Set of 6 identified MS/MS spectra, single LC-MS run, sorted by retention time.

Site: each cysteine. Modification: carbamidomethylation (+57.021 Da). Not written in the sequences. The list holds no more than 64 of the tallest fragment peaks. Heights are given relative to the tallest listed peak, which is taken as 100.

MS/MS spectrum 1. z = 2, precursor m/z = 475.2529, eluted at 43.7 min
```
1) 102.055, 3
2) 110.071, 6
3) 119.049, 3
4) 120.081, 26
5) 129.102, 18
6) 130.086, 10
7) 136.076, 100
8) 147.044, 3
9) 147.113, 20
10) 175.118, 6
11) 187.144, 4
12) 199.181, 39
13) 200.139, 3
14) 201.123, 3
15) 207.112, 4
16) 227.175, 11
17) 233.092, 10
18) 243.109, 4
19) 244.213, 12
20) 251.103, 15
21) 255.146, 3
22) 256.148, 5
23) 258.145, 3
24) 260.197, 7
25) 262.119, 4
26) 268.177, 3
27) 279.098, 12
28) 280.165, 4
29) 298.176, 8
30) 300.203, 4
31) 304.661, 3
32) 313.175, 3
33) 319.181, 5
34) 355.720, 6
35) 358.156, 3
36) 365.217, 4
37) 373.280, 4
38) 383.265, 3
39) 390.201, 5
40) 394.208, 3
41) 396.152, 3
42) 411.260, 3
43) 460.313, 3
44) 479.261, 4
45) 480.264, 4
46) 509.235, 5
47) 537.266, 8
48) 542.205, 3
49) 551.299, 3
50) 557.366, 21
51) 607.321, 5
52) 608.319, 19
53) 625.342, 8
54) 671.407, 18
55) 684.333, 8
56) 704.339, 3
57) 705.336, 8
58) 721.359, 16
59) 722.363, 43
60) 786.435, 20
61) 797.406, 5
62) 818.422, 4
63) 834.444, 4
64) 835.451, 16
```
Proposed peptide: YDNPSLLK, high, 99%
PTMs: none
Intensity explained: 42%
Taxon: Entamoeba histolytica
Residues whose order the peaks leave open: none
Fragment annotation: y1-H2O = 129.102 | y1-NH3 = 130.086 | immonium Y = 136.076 | y1 = 147.113 | a2 = 251.103 | y2 = 260.197 | b2 = 279.098 | int PSL-H2O = 280.165 | int PSL = 298.176 | y3 = 373.280 | int PSLL = 411.260 | y4 = 460.313 | y5 = 557.366 | y6 = 671.407 | y7 = 786.435
Probable second peptide in the scan: ILNGANFAK, charge 2, m/z 474.27; its peaks: b2 = 227.175 | y3 = 365.217 | y4 = 479.261 | y6 = 607.321 | y7 = 721.359 | y8 = 834.444

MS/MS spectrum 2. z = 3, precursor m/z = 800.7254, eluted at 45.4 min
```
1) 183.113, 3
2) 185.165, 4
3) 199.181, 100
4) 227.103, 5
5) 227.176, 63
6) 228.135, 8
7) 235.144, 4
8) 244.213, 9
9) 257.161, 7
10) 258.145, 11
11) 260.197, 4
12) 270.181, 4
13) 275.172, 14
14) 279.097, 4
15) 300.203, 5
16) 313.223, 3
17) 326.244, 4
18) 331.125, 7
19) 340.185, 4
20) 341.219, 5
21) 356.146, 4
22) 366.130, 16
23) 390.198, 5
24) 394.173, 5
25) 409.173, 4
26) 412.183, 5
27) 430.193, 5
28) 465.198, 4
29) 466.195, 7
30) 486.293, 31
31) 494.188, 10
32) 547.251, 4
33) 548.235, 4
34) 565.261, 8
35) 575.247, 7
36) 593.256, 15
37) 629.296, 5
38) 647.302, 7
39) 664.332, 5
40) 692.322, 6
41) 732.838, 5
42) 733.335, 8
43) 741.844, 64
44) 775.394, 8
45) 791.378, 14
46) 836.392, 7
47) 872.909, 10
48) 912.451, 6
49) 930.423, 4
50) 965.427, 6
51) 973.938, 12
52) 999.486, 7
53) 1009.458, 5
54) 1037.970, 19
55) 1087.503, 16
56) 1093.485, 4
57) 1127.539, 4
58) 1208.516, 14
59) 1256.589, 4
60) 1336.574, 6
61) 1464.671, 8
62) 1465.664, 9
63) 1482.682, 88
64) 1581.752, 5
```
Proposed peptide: LIVGASDYVPEEQSHKEQDQK, high, 99%
PTMs: none
Intensity explained: 75%
Taxon: Entamoeba histolytica
Residues whose order the peaks leave open: P10-E11, E17-Q18, Q20-K21
Fragment annotation: a2 = 199.181 | int PE = 227.103 | b2 = 227.176 | int VGA = 228.135 | y2-H2O = 257.161 | y2-NH3 = 258.145 | int IVG = 270.181 | y2 = 275.172 | int DY = 279.097 | b3 = 326.244 | int GASD = 331.125 | int IVGA = 341.219 | int PEE = 356.146 | int SDY = 366.130 | y3 = 390.198 | int SDYV = 465.198 | y5 = 647.302 | y12-H2O++ = 732.838 | y12-NH3++ = 733.335 | y12++ = 741.844 | y6 = 775.394 | y13++ = 791.378 | y14++ = 872.909 | y7 = 912.451 | y15++ = 930.423 | y16-NH3++ = 965.427 | y16++ = 973.938 | y8 = 999.486 | y17++ = 1009.458 | y18++ = 1037.970 | y19++ = 1087.503 | y9 = 1127.539 | y10 = 1256.589 | y12-H2O = 1464.671 | y12-NH3 = 1465.664 | y12 = 1482.682 | y13 = 1581.752

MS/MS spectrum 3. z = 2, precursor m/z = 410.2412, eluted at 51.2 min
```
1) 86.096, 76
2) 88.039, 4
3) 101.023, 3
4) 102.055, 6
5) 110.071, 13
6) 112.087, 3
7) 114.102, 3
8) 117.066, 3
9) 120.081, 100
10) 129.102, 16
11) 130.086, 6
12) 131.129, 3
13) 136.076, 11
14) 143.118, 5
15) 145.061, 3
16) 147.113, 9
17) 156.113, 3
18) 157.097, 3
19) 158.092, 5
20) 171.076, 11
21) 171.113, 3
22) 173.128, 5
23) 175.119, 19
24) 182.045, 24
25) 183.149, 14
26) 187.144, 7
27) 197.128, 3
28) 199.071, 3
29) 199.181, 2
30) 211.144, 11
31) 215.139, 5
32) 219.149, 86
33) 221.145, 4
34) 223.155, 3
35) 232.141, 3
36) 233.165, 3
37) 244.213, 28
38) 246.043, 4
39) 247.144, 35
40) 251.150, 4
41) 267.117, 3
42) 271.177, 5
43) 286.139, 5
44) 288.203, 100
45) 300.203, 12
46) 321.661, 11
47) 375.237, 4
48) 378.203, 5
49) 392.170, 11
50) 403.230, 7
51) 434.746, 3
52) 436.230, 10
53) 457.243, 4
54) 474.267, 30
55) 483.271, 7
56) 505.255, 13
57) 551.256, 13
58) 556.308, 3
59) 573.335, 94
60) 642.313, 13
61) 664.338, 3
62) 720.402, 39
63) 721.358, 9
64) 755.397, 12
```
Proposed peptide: VFVADLR, high, 99%
PTMs: none
Intensity explained: 64%
Residues whose order the peaks leave open: none
Fragment annotation: immonium L/I = 86.096 | immonium D = 88.039 | immonium R-NH3 = 112.087 | immonium F = 120.081 | int VA-CO = 143.118 | y1-NH3 = 158.092 | int VA = 171.113 | y1 = 175.119 | a2 = 219.149 | b2 = 247.144 | y2-NH3 = 271.177 | int VAD = 286.139 | y2 = 288.203 | y3 = 403.230 | y4-NH3 = 457.243 | y4 = 474.267 | y5-NH3 = 556.308 | y5 = 573.335 | y6 = 720.402
Probable second peptide in the scan: DM[Oxidation]PLLHICGR, charge 3, m/z 409.87; its peaks: y2 = 232.141 | y3 = 392.170 | y4 = 505.255 | y5 = 642.313 | y6 = 755.397

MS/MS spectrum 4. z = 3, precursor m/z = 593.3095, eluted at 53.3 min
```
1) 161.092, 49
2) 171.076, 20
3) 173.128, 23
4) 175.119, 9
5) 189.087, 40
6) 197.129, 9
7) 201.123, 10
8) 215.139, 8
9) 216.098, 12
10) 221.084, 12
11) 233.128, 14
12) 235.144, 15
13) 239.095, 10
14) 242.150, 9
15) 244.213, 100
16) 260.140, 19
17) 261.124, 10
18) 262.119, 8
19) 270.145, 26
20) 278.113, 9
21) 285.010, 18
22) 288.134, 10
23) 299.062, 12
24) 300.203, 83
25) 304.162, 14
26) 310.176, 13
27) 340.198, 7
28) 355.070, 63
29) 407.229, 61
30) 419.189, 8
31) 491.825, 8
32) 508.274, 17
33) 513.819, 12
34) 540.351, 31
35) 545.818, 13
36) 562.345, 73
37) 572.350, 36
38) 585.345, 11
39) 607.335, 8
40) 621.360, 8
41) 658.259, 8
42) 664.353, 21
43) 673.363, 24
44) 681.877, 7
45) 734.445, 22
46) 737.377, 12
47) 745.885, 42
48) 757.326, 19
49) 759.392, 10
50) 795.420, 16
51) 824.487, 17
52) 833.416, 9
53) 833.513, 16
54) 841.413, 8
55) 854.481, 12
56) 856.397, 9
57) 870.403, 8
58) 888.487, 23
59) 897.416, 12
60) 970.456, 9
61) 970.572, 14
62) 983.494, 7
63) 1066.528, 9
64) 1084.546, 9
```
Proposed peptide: STVYNNEHVLLTPYK, high, 99%
PTMs: none
Intensity explained: 31%
Taxon: Entamoeba histolytica
Residues whose order the peaks leave open: S1-T2, N6-E7, Y14-K15
Fragment annotation: a2 = 161.092 | b2-H2O = 171.076 | b2 = 189.087 | b3-H2O = 270.145 | y2 = 310.176 | y3 = 407.229 | y4 = 508.274 | y10++ = 607.335 | y5 = 621.360 | y11++ = 664.353 | y6 = 734.445 | y12-NH3++ = 737.377 | y12++ = 745.885 | y13++ = 795.420 | y7 = 833.513 | y8 = 970.572

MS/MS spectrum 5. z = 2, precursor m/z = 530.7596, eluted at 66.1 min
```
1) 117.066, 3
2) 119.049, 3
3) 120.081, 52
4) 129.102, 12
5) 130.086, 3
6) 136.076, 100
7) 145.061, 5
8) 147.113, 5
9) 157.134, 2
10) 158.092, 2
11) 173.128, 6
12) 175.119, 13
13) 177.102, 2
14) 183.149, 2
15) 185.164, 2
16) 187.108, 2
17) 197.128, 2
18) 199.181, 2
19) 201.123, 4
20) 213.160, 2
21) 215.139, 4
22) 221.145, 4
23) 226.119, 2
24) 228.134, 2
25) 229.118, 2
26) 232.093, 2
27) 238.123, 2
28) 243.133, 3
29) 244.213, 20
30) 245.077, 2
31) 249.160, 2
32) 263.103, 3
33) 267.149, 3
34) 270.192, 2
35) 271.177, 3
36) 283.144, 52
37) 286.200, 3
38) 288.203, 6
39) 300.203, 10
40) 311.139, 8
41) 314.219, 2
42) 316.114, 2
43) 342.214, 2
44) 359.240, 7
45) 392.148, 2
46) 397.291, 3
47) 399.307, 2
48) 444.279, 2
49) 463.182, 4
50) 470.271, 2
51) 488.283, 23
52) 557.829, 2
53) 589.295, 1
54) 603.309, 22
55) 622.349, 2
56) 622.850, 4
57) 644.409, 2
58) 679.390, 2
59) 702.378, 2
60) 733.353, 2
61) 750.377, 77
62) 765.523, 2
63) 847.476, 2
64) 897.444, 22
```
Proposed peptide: YFFDEAIR, high, 99%
PTMs: none
Intensity explained: 74%
Taxon: Entamoeba histolytica
Residues whose order the peaks leave open: none
Fragment annotation: immonium F = 120.081 | immonium Y = 136.076 | y1-NH3 = 158.092 | y1 = 175.119 | int DE = 245.077 | int FD = 263.103 | y2-H2O = 270.192 | y2-NH3 = 271.177 | a2 = 283.144 | y2 = 288.203 | b2 = 311.139 | int DEA = 316.114 | y3-NH3 = 342.214 | y3 = 359.240 | int FDE = 392.148 | int FDEA = 463.182 | y4-H2O = 470.271 | y4 = 488.283 | y5 = 603.309 | y6-NH3 = 733.353 | y6 = 750.377 | y7 = 897.444

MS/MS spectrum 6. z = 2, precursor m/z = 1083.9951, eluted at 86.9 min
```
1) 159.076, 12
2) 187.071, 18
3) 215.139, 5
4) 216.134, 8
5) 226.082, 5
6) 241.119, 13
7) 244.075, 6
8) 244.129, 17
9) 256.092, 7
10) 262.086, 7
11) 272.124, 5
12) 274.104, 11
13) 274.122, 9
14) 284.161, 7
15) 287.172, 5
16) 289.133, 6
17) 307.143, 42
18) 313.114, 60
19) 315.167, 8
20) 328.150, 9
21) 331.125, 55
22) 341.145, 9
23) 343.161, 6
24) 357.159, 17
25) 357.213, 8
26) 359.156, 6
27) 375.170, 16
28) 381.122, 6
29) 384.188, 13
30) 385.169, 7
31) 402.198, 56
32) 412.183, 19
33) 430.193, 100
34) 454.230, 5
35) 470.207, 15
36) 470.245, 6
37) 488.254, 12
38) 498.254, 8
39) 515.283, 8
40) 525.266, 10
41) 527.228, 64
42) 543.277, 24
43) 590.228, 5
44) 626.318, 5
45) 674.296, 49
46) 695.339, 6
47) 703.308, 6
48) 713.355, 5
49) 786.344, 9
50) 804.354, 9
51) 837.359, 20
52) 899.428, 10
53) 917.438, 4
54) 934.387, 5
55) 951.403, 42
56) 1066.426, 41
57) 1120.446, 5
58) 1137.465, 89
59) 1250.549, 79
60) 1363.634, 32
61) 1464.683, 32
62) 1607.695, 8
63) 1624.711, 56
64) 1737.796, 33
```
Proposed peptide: DASGVICTIIADNYFGYCK, high, 99%
PTMs: only the fixed ones
Intensity explained: 89%
Residues whose order the peaks leave open: D1-A2, C18-K19
Fragment annotation: a2 = 159.076 | b2 = 187.071 | int TI = 215.139 | int CT-H2O = 244.075 | int SGV = 244.129 | b3-H2O = 256.092 | int CT = 262.086 | b3 = 274.104 | int IC = 274.122 | y2-H2O = 289.133 | y2 = 307.143 | b4-H2O = 313.114 | int ASGV = 315.167 | b4 = 331.125 | int ICT-H2O = 357.159 | int SGVI = 357.213 | int ICT = 375.170 | int GYC = 381.122 | a5 = 402.198 | b5-H2O = 412.183 | b5 = 430.193 | y3 = 470.207 | int ICTI = 488.254 | a6 = 515.283 | b6-H2O = 525.266 | y4 = 527.228 | b6 = 543.277 | y5 = 674.296 | b7 = 703.308 | b8-H2O = 786.344 | b8 = 804.354 | y6 = 837.359 | b9-H2O = 899.428 | b9 = 917.438 | y7 = 951.403 | y8 = 1066.426 | y9-NH3 = 1120.446 | y9 = 1137.465 | y10 = 1250.549 | y11 = 1363.634 | y12 = 1464.683 | y13-NH3 = 1607.695 | y13 = 1624.711 | y14 = 1737.796

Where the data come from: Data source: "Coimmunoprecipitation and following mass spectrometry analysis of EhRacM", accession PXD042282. The sample was taken from Entamoeba histolytica HM-1:IMSS. The study asks which proteins bind the Rho small GTPase EhRacM, a negative regulator of macropinocytosis in Entamoeba histolytica. HA-tagged EhRacM and an empty HA vector (mock) were expressed in trophozoites, crosslinked, and immunoprecipitated with anti-HA. Three independent co-IP pairs were analysed by shotgun proteomics. Recorded for this sample: strain: HM-1:IMSS; material: trophozoites; genotype: empty vector (pEhEx-HA mock); treatment: DSP crosslinking; medium: BIS medium; extract: anti-HA co-immunoprecipitation eluate. Protein digestion was performed with trypsin. Spectra from Orbitrap Fusion Lumos.